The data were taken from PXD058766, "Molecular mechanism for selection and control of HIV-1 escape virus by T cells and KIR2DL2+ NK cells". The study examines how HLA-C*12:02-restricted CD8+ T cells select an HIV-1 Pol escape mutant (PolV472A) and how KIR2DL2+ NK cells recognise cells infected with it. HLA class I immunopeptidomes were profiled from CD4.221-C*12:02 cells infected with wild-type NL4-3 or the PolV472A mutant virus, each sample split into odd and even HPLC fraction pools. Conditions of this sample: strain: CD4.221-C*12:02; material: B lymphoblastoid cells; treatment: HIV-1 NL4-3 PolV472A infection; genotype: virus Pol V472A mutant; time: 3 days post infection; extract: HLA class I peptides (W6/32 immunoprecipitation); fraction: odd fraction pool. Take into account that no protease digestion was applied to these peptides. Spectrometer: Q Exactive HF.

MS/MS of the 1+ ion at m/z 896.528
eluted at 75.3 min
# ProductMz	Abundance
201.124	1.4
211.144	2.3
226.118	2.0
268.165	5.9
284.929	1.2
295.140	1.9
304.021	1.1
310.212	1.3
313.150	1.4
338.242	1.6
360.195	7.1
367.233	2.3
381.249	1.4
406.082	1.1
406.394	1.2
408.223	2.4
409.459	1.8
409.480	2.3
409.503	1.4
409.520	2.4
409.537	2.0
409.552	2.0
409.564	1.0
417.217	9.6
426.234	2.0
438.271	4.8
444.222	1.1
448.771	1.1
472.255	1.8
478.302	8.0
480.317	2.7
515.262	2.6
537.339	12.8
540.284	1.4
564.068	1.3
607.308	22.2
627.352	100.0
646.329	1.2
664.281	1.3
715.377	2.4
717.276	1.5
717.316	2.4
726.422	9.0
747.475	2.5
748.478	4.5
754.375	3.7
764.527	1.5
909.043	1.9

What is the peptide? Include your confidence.
1. VAVPLGPIM - 0.99

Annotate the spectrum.
int(PL) 211.144
int(AVP) 268.165
int(VPL) 310.212
y(3) 360.195
b(4) 367.233
int(AVPL) 381.249
y(4) 417.217
int(PLGPI) 478.302
b(5) 480.317
b(6) 537.339
y(6) 627.352
y(7) 726.422
b(8) 747.475

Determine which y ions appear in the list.
y3, y4, y6 and y7.

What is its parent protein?
Serine/threonine-protein phosphatase 6 regulatory subunit 2 (PPP6R2, O75170, Homo sapiens), residues 924 to 932.

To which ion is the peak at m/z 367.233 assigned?
m/z: 367.233 | Ion: b(4) | Description: the first 4 residues (VAVP), charge 1+